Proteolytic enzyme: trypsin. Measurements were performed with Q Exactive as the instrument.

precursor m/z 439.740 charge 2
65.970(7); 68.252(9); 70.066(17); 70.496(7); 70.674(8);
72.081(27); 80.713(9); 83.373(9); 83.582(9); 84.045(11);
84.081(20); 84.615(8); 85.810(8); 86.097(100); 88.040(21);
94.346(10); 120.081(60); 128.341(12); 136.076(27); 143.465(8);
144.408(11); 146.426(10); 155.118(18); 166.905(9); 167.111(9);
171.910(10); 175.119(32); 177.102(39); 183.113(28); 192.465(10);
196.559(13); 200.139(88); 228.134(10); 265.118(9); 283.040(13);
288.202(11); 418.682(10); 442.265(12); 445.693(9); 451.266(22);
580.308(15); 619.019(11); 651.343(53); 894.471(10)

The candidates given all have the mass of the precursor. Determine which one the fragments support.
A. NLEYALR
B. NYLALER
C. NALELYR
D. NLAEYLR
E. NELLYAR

D, NLAEYLR. Matched b and y ions per candidate: 4 for A, 1 for B, 3 for C, 6 for D and 1 for E.

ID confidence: almost certain, 98%
Interpreted peaks:
175.12  y1 +R
288.20  y2 +L
451.27  y3 +Y
580.31  y4 +E
651.34  y5 +A
228.13  b2 +NL
200.14  a2
84.05  imm. E-H2O
86.10  imm. L/I
136.08  imm. Y